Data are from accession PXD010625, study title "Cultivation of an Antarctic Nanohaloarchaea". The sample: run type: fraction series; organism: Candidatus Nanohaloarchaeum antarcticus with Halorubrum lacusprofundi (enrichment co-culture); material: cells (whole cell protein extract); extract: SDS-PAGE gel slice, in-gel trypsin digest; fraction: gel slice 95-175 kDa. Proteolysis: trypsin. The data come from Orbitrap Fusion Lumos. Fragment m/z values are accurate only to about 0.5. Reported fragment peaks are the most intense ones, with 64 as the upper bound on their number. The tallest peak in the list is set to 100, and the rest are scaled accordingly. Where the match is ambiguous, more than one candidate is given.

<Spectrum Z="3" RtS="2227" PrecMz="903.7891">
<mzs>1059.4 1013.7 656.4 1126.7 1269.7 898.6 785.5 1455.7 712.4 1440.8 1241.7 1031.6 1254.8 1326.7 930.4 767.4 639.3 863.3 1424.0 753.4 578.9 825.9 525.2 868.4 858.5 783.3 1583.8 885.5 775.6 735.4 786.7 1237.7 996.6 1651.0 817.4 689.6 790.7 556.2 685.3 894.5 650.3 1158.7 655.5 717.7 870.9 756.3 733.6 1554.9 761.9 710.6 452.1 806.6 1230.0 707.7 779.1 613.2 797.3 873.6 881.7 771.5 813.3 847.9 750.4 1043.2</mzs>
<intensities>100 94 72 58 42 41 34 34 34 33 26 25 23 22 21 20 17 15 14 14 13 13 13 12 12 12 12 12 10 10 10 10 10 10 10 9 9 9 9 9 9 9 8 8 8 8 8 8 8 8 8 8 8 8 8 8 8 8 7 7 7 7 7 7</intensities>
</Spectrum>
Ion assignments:
1059.4 b8
1013.7 y9
656.4 y6
1126.7 y10
1269.7 b10
898.6 y8
785.5 y7
1455.7 b12
1440.8 y13
1241.7 a10
1031.6 a8
1254.8 y11
1326.7 b11
930.4 b7
767.4 b6
639.3 b5
578.9 b9^2
825.9 y15^2
1583.8 b13
786.7 y7 isotope
1237.7 y11-NH3
996.6 y9-NH3
1651.0 y15
750.4 b6-NH3
Shortlist:
1) YGRFDQYEPIGEQIDLEPALISR, 0.99
Calculated mass: 2708.3446 Da; Precursor mass error: +0.3 ppm; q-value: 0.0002; Observed mass: 2708.345 Da; Order not shown by the fragments: Y1-D5, P18-R23